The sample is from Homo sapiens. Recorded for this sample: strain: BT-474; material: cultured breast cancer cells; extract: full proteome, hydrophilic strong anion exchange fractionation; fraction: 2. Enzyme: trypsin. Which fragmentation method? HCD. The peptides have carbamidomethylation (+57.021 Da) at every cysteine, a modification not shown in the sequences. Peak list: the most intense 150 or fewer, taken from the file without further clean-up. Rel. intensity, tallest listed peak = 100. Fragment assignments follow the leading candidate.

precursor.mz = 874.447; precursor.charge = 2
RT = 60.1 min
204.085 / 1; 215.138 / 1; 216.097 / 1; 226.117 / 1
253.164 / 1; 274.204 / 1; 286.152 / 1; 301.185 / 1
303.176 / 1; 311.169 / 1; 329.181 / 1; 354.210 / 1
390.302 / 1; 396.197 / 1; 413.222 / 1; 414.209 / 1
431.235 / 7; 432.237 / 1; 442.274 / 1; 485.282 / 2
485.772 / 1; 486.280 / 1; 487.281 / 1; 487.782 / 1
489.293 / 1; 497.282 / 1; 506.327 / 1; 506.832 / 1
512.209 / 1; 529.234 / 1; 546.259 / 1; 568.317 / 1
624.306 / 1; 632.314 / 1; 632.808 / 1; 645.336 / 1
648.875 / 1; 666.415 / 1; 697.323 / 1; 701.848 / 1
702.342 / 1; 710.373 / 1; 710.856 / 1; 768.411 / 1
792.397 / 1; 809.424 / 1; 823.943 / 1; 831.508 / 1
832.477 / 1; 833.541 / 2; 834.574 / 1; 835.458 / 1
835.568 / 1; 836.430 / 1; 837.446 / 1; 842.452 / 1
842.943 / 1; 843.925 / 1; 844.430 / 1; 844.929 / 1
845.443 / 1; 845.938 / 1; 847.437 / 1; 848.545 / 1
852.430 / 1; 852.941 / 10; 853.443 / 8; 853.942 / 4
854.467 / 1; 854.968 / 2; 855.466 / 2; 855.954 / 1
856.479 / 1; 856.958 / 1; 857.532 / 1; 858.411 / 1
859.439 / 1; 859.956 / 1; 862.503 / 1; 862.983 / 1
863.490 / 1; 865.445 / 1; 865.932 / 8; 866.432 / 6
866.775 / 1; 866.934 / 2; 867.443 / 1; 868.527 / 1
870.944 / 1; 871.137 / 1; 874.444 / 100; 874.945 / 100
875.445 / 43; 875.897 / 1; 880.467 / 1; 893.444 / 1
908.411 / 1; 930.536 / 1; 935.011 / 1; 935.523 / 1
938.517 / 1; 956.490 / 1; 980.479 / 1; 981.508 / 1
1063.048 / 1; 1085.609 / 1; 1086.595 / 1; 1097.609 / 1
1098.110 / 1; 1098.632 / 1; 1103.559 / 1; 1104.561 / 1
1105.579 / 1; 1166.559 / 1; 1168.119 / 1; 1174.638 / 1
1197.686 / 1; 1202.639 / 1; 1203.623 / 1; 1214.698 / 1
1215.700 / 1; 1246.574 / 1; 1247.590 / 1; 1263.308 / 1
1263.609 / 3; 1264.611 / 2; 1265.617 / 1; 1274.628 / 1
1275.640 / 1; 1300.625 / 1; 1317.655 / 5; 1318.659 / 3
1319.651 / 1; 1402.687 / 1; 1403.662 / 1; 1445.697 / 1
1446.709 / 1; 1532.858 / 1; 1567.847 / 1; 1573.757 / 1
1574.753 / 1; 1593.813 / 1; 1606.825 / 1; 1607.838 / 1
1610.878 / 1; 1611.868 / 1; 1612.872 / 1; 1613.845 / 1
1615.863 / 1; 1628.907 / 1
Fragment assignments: TI internal (215.14); b2 (216.10); y2-17 (286.15); a3 (301.19); y2 (303.18); b3-18 (311.17); b3 (329.18); y3-18 (413.22); y3-17 (414.21); y3 (431.24); y3 iso1 (432.24); b4 (485.28); y4-17 (529.23); y4 (546.26); y10(2+) (632.31); y5 (645.34); y11-17(2+) (701.85); b6 (768.41); y6 (792.40); prec-18(2+) (865.45); prec-17(2+) (865.93); prec-17(2+) iso1 (866.43); prec-17(2+) iso2 (866.93); prec-17(2+) iso3 (867.44); prec(2+) (874.44); prec(2+) iso1 (874.95); prec(2+) iso2 (875.45); y7 (893.44); b8 (956.49); y8 (980.48); b9 (1103.56); b9 iso1 (1104.56); y9 (1166.56); y10-17 (1246.57); y10 (1263.61); y10 iso1 (1264.61); y10 iso2 (1265.62); b11-17 (1300.63); b11 (1317.66); b11 iso1 (1318.66); b11 iso2 (1319.65); y11-17 (1402.69); b13 (1573.76); b13 iso1 (1574.75)
First choice: [+43.0058]-ATIRPWSTFVDQQR
Certainty: 0.99
Modified residues: carbamylation on the N-terminus
Monoisotopic mass: 1746.8802 Da
Backbone bonds with an ion: 12 of 13
Protein: Prenylated Rab acceptor protein 1 (RABAC1, Q9UI14)
Location: 40-53
Taxon: Homo sapiens
Neutral mass: 1746.879 Da
Order taken from the database: A1-T2